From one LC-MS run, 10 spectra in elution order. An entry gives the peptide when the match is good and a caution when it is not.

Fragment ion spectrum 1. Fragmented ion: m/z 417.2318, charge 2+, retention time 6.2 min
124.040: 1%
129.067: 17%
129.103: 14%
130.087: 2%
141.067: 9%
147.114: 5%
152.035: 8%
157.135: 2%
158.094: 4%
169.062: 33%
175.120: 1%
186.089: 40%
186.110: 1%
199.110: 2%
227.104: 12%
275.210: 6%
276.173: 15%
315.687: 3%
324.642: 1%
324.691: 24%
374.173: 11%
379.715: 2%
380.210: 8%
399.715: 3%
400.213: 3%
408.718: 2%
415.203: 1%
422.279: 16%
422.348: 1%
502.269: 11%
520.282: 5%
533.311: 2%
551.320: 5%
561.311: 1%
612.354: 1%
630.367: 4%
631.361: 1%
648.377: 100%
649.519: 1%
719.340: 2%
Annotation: 147.11 -> y1, 275.21 -> y2, 422.28 -> y3, 551.32 -> y4, 648.38 -> y5, 324.69 -> y5++, 186.09 -> b2, 129.10 -> y1-H2O, 130.09 -> y1-NH3, 533.31 -> y4-H2O, 630.37 -> y5-H2O, 315.69 -> y5-H2O++, 379.72 -> y6-H2O++, 380.21 -> y6-NH3++, 169.06 -> b2-NH3, 158.09 -> a2, 408.72 -> prec-NH3++, 199.11 -> int PE-CO, 227.10 -> int PE, 276.17 -> int FK, 374.17 -> int PEF, 502.27 -> int PEFK
Best candidate: GQPEFKK - highly likely
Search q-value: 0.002; Neutral mass: 832.449 Da

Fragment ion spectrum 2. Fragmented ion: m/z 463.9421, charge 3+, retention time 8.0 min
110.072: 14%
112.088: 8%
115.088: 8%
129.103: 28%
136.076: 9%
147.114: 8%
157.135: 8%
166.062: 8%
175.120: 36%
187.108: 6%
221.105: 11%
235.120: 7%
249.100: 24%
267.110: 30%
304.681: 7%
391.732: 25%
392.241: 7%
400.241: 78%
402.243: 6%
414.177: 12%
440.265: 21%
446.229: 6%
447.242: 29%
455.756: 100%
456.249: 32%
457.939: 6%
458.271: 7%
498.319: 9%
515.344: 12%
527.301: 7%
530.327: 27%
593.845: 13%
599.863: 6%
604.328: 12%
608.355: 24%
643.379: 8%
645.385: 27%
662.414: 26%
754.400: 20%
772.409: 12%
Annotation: no assignments
Best candidate: not identified
Neutral mass: 1388.804 Da

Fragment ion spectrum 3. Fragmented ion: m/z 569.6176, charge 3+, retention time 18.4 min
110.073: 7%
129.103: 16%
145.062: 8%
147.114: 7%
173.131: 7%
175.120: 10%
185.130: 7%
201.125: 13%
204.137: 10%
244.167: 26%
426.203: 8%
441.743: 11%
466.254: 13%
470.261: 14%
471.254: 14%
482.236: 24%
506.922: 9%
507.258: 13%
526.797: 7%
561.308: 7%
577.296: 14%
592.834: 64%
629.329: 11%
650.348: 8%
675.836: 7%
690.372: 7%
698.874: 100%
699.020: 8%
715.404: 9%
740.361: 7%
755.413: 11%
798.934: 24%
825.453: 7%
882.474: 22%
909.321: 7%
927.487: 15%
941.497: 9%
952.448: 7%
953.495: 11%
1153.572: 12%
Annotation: no assignments
Best candidate: no reliable match
Neutral mass: 1705.831 Da

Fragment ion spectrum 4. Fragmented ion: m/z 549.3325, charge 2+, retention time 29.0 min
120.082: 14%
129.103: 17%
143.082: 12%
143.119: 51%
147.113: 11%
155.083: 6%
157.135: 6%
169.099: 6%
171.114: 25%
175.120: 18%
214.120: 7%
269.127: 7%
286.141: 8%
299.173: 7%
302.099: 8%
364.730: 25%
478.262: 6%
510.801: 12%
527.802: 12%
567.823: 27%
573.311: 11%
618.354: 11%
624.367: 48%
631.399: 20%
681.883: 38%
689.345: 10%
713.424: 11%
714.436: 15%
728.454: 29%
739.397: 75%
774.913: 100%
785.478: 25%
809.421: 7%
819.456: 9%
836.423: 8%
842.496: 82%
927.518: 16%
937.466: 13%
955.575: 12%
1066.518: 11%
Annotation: 175.12 -> y1, 631.40 -> y5, 728.45 -> y6, 364.73 -> y6++, 785.48 -> y7, 842.50 -> y8, 955.58 -> y9, 143.08 -> b2, 299.17 -> int ALGG, 120.08 -> imm(F)
Best candidate: AALGGPPLFVR - highly likely
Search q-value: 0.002; Neutral mass: 1096.650 Da

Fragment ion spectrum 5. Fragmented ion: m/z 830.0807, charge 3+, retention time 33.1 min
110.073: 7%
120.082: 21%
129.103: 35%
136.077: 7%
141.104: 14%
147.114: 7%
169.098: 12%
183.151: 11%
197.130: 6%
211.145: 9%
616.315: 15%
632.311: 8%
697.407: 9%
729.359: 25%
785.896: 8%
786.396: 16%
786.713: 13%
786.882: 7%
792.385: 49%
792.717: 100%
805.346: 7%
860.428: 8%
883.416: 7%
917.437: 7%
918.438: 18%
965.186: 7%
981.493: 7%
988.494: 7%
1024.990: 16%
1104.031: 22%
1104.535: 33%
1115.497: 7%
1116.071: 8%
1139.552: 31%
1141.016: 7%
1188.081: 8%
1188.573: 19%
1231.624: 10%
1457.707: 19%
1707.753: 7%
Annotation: 918.44 -> y7, 1188.08 -> y22++, 792.39 -> y22+++, 1231.62 -> b13, 616.32 -> b13++, 1457.71 -> b15, 729.36 -> b15++, 785.90 -> b16++, 136.08 -> imm(Y), 786.40 -> b16++ 13C, 792.72 -> y22+++ 13C, 1188.57 -> y22++ 13C
Best candidate: LEAEVRAGGAGYGPELEEGLWER - about even
Neutral mass: 2487.220 Da

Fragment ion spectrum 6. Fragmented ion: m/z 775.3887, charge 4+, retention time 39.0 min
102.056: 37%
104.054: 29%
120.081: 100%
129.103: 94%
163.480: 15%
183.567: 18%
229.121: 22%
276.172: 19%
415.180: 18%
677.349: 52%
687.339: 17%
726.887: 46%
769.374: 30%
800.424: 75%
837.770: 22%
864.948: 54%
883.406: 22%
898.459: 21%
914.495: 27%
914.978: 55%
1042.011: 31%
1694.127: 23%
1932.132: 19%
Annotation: 677.35 -> y12++, 726.89 -> y13++, 800.42 -> y14++, 864.95 -> y15++, 687.34 -> b18+++, 129.10 -> y1-H2O, 102.06 -> a1, 229.12 -> int EV, 120.08 -> imm(F)
Best candidate: EFDKSSTSLFEVEFVGTRGNFGEFLQK - about even
Neutral mass: 3097.526 Da

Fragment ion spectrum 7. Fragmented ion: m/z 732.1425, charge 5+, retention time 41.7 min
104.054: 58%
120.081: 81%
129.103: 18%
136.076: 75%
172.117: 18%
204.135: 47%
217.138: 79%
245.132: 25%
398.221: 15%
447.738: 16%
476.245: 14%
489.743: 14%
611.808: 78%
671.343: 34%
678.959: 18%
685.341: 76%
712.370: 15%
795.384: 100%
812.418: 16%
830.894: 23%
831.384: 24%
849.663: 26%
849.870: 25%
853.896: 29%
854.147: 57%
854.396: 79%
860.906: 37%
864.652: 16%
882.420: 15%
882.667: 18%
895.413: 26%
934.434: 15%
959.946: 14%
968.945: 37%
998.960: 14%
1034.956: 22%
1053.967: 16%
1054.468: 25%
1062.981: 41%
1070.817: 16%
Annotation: no assignments
Best candidate: not identified
Neutral mass: 3655.676 Da

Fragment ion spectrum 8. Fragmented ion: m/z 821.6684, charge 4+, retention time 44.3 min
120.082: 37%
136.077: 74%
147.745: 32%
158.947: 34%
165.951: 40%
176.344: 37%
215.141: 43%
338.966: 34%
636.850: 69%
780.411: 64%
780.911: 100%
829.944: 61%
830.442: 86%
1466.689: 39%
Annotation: no assignments
Best candidate: no peptide assigned
Neutral mass: 3282.644 Da

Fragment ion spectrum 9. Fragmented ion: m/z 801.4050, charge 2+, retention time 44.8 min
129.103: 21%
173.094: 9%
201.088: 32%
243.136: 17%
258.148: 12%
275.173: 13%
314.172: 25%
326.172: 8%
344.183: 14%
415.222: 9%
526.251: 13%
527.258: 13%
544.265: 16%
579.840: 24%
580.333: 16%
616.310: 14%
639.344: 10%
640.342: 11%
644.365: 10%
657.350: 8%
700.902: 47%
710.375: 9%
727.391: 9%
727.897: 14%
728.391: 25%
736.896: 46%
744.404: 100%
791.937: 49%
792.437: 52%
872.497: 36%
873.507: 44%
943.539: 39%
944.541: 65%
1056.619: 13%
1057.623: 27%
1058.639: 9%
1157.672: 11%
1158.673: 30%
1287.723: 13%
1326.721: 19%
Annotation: no assignments
Best candidate: no peptide assigned
Neutral mass: 1600.795 Da

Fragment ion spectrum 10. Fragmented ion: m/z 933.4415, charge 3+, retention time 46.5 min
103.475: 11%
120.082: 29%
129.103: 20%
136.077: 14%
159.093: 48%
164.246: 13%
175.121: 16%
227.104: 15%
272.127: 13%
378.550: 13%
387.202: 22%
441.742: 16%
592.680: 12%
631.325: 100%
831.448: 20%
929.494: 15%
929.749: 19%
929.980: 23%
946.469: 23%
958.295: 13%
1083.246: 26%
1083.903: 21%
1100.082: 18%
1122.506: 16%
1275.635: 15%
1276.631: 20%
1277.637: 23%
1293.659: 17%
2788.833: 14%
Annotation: 175.12 -> y1, 387.20 -> y3, 631.33 -> y5, 831.45 -> y7, 946.47 -> y8, 1275.64 -> y11, 272.13 -> b3, 120.08 -> imm(F), 159.09 -> imm(W), 1276.63 -> y11 13C, 1277.64 -> y11 13C2
Best candidate: DGVWTKTDFASWETDLDSLPFPDR - highly likely
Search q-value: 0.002; Neutral mass: 2797.303 Da

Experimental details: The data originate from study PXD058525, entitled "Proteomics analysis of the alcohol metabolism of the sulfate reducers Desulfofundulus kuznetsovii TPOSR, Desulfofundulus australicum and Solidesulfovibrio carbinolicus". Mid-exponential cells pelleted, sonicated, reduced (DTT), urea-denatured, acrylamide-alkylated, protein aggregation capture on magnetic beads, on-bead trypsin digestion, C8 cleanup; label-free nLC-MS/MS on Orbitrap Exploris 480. Recorded for this sample: material: cells; genotype: wild type; treatment: electron donor: ethanol; dose: 20 mM; medium: sulfate basal medium with cobalt and vitamin B12; time: mid-exponential phase. The digestion used trypsin. The measurements used Orbitrap Exploris 480 as the mass spectrometer and HCD for fragmentation.